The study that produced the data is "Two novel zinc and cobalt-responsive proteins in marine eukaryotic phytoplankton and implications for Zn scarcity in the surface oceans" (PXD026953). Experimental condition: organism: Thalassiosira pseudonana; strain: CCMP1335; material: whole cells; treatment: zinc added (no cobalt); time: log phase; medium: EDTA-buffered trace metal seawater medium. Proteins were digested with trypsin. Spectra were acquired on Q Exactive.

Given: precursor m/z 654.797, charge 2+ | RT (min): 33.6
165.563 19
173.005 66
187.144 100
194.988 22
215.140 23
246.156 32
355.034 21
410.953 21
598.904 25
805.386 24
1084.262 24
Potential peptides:
- TIC(+57.02)EATQSGDAR 90%
Modifications: carbamidomethylation on C3
Formula: C50H85N17O22S
Theoretical neutral mass: 1307.5776 Da
Intensity explained: 47%
Fragment ions:
165.563 19 ?
173.005 66 ?
187.144 100 a_2
194.988 22 ?
215.140 23 b_2
246.156 32 y_2
355.034 21 ?
410.953 21 ?
598.904 25 ?
805.386 24 y_8
1084.262 24 ?